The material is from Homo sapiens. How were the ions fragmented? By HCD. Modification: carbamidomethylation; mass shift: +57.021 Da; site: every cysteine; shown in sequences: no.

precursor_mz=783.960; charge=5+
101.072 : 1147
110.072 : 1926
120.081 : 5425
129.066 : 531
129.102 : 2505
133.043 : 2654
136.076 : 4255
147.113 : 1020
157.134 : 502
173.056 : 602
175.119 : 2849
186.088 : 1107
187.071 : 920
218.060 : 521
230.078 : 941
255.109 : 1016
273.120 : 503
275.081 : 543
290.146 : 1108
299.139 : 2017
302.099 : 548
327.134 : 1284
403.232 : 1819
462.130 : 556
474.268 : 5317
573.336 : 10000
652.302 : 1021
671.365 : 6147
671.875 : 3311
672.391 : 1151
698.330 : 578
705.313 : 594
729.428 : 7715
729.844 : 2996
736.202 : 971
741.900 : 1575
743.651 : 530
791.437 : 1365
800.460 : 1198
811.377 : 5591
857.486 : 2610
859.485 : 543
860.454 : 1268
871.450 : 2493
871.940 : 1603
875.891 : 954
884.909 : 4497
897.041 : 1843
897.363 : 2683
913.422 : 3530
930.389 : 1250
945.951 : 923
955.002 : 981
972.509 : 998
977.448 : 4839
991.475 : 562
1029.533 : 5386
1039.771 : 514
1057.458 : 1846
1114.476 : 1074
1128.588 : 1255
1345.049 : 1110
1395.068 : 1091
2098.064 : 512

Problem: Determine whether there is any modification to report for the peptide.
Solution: Yes. Reportable: oxidation on M6.

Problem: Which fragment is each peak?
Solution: {"y1 +R": 175.119, "y2 +D": 290.146, "y3 +L": 403.232, "y4 +A": 474.268, "y5 +V": 573.336, "y7 +GV": 729.428, "y8 +A": 800.460, "y9 +G": 857.486, "y10 +D": 972.509, "y11 +G": 1029.533, "y12 +V": 1128.588, "b8": 991.475, "b13^2": 729.844, "b14^2 +Y": 811.377, "b15^2 +F": 884.909, "b16^2 +G": 913.422, "b17^2 +Q": 977.448, "b18^2 +C": 1057.458, "b18^3": 705.313, "b20^2 +GG": 1114.476, "b24^2": 1345.049, "b24^3": 897.041, "y2-NH3": 273.120, "internal-GA": 129.066, "internal-GD": 173.056, "internal-GQ": 186.088, "internal-GE": 187.071, "internal-CG": 218.060, "internal-GDG": 230.078, "internal-CGG": 275.081, "internal-GED": 302.099, "internal-CGED": 462.130, "imm(Q)": 101.072, "imm(H)": 110.072, "imm(F)": 120.081, "imm(C(cam))": 133.043, "imm(Y)": 136.076}

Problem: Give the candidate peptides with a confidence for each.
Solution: KLVHDM[+15.9949]NHPPSGEYFGQCGGCGEDVVGDGAGVVALDR
Posterior probability: 90%
Competing matches: none

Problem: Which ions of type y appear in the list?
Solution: y1, y2, y3, y4, y5, y7, y8, y9, y10, y11 and y12.

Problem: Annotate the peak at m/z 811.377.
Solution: Ion b14^2 is the peak at m/z 811.377: the first 14 residues (KLVHDMNHPPSGEY), charge 2+.